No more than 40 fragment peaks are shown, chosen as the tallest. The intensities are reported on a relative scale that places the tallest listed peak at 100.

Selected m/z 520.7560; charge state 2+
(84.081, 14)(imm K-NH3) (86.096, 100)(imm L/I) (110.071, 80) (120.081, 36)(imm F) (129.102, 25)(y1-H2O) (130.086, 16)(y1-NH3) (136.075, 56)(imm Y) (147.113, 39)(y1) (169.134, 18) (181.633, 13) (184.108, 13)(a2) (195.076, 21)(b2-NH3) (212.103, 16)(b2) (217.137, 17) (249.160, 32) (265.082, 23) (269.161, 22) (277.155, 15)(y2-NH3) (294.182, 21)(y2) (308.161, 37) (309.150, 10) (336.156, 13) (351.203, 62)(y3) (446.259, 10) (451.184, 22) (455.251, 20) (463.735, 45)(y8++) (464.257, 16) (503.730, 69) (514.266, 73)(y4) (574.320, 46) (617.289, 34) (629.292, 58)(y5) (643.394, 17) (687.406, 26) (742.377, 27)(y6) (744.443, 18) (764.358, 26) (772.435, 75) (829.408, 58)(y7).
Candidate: NPSLDYGFK
Certainty: confident
Runners-up: nothing close
PTMs: none
Explained intensity: 52%
Bonds covered: 8 of 8
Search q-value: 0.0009
Precursor neutral mass: 1039.497 Da
Order taken from the database: none

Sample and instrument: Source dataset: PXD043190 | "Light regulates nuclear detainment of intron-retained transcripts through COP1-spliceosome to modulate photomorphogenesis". Sample species: Arabidopsis thaliana. Sample details: genotype: DCS2 overexpression (YFP tag); treatment: immunoprecipitation bait DCS2 (YFP tag). Digestion of the proteins employed trypsin. The mass spectrometer used was Orbitrap Fusion, with HCD as the fragmentation method.